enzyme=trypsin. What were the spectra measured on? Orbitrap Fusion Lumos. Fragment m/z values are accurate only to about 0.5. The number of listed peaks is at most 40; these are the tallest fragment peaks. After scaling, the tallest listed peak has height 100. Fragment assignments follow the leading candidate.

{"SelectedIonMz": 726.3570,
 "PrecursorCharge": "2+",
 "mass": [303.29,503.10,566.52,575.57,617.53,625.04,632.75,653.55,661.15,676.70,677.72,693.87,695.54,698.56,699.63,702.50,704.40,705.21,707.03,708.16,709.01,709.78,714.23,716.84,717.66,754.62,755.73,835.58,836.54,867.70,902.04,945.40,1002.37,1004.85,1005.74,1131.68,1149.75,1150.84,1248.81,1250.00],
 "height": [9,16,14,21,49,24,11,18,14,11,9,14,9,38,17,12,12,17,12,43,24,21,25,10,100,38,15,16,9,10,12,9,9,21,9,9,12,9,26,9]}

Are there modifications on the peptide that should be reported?
No, nothing to report.

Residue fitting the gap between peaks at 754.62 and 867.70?
The step is 113.08; leucine or isoleucine (L/I) has residue mass 113.08 and matches it.

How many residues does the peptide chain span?
The peptide has 15 residues.

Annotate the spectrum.
y3 +VGK at 303.29, y7 at 617.53, y8 +H at 754.62, y9 +I at 867.70, y10 +H at 1004.85, y10²⁺ at 503.10, y14²⁺ at 661.15, b7 at 698.56, b8 +H at 835.58, b12 at 1149.75, b12²⁺ at 575.57, b13 +V at 1248.81, b13²⁺ at 625.04, b14²⁺ +G at 653.55, b12-H2O at 1131.68, precursor-H2O²⁺ at 717.66, b7 iso1 at 699.63, y8 iso1 at 755.73, b8 iso1 at 836.54, y10 iso1 at 1005.74, b12 iso1 at 1150.84, b13 iso1 at 1250.00

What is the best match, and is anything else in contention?
MSGGDHIHGGTVVGK, probability 99%